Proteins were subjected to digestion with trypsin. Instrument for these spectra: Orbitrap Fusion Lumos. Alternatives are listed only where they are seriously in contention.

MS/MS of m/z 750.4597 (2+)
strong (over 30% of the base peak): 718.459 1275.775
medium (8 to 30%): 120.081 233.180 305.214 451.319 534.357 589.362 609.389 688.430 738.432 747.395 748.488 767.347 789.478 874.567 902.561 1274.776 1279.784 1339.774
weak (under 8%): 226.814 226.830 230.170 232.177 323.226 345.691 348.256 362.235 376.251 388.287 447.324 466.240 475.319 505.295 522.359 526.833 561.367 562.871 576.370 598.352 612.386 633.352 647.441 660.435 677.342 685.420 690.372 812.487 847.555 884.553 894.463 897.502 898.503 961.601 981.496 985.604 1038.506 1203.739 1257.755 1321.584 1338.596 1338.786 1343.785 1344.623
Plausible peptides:
  [TMTpro]-GLNVTIM[Oxidation]K[TMTpro]: 99%
Mods: a TMTpro tag on the N-terminus, oxidation on M7 and a TMTpro tag on K8; Chemical formula: C54[13C]14H120N12[15N]4O18S; Monoisotopic mass: 1498.9038 Da; Precursor error: +0.7 ppm; Matched intensity: 50%; Bond coverage: 7 of 7; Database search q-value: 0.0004; Precursor neutral mass: 1498.905 Da
Interpreted peaks: 718.459 (precursor-CH4SO 2+), 451.319 (y1), 688.430 (b4), 534.357 (y2-CH4SO), 589.362 (b3), 789.478 (b5), 902.561 (b6), 748.488 (y4-CH4SO), 305.214 (whole tag), 874.567 (a6), 475.319 (b2), 362.235 (b1), 647.441 (y3-CH4SO), 660.435 (a4), 884.553 (b6-H2O), 598.352 (y2), 447.324 (a2), 812.487 (y4), 561.367 (a3), 985.604 (b7-CH4SO), 847.555 (y5-CH4SO), 961.601 (y6-CH4SO)